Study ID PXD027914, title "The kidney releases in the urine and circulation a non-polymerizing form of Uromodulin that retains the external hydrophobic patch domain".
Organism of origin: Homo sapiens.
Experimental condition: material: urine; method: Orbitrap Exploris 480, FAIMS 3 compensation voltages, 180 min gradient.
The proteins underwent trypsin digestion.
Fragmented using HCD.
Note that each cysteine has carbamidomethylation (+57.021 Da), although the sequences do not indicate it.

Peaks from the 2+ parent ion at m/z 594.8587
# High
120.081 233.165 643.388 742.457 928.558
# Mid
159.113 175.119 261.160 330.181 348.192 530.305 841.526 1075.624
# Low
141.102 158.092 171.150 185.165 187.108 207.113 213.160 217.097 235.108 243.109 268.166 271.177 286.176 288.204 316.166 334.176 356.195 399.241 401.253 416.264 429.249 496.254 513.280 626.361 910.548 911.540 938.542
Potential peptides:
#1 LFSVVINQLR (99%)
Modifications: none
Bonds covered: 9 of 9
Source protein: Polymeric immunoglobulin receptor (PIGR, P01833)
Protein positions: 202-211
Neutral mass: 1187.703 Da
Stretches of unproven order: none
Ions assigned: 120.081 [F immonium] | 158.092 [y1-NH3] | 159.113 [int. SV-CO] | 175.119 [y1] | 185.165 [int. VI-CO] | 187.108 [int. SV] | 207.113 [int. FS-CO] | 213.160 [int. VI] | 217.097 [int. FS-H2O] | 233.165 [a2] | 235.108 [int. FS] | 243.109 [int. NQ] | 261.160 [b2] | 268.166 [int. SVV-H2O] | 271.177 [y2-NH3] | 286.176 [int. SVV] | 288.204 [y2] | 316.166 [int. FSV-H2O] | 330.181 [b3-H2O] | 334.176 [int. FSV] | 348.192 [b3] | 356.195 [int. INQ] | 416.264 [y3] | 429.249 [b4-H2O] | 513.280 [y4-NH3] | 530.305 [y4] | 626.361 [y5-NH3] | 643.388 [y5] | 742.457 [y6] | 841.526 [y7] | 910.548 [y8-H2O] | 928.558 [y8] | 1075.624 [y9]